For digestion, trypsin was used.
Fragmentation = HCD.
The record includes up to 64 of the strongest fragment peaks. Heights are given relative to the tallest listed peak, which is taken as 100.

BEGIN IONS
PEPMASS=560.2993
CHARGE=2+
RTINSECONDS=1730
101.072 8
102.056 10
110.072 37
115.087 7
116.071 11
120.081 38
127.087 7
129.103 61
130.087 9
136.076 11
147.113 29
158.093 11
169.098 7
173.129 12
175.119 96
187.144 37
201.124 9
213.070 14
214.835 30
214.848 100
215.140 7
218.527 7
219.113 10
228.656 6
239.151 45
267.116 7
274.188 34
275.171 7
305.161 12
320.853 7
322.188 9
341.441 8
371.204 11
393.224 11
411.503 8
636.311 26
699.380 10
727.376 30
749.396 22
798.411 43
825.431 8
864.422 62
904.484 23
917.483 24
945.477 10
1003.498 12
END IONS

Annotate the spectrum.
imm. E	102.06
imm. F	120.08
y1-NH3	158.09
y1	175.12
internal-AF	219.11
b2-NH3	239.15
y2-NH3	305.16
y2	322.19
b3	371.20
y3	393.22
y5	636.31
a6	699.38
b6	727.38
y6	749.40
b7	798.41
y7	864.42
a8	917.48
b8	945.48
y8-NH3	1003.50

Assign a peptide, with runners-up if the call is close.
{"VRDINEAFR": 0.99}

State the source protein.
Transcription factor 3a isoform X2 (tcf3a, A0AC58GE69, Danio rerio), residues 497 to 505 (other genes whose proteins hold it: 1).

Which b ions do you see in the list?
b3, b6, b7 and b8.